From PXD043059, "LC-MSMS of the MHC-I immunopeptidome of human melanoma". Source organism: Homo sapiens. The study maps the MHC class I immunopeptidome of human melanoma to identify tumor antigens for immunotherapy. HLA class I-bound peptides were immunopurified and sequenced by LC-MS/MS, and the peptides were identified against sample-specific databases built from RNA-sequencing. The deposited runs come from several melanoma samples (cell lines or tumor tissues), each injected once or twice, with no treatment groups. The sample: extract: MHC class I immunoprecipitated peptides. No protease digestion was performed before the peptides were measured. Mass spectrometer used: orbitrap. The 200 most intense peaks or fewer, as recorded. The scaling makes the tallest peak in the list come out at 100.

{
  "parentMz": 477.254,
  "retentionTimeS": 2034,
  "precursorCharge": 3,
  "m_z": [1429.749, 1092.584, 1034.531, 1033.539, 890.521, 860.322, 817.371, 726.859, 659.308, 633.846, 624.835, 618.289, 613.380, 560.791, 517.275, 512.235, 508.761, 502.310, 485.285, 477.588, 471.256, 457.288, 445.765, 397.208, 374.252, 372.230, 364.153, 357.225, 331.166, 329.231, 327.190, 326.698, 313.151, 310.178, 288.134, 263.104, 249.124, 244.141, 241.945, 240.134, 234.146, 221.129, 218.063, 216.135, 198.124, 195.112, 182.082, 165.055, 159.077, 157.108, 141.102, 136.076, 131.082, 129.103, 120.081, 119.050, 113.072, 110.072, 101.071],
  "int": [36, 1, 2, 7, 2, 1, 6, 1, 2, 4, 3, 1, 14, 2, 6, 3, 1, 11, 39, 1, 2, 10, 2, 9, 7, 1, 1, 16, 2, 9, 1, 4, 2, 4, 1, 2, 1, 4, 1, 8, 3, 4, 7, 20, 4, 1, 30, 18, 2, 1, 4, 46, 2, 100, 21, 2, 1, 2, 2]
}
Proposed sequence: RSLQKGTFDSKY - very high, 99%
Calculated monoisotopic mass: 1428.7361 Da | Cleavages seen: 9 of 11 | Species: Homo sapiens | Observed mass: 1428.740 Da | Stretches of unproven order: R1-S2, G6-T7
Interpreted peaks: Q immonium 101.071; F immonium 120.081; int. GT-CO 131.082; Y immonium 136.076; int. GT 159.077; y(1) 182.082; int. SK-H2O 198.124; int. SK 216.135; int. TF-CO 221.129; b(2) 244.141; int. TF 249.124; int. FD 263.104; y(2) 310.178; b(6)-H2O++ 326.698; b(6)-NH3++ 327.190; a(3) 329.231; b(3) 357.225; int. TFD 364.153; y(3) 397.208; a(4) 457.288; prec-H2O+++ 471.256; b(4) 485.285; b(9)-NH3++ 508.761; y(4) 512.235; b(9)++ 517.275; b(10)++ 560.791; b(5) 613.380; b(11)++ 624.835; y(5) 659.308; y(7) 817.371; b(9) 1033.539; prec 1429.749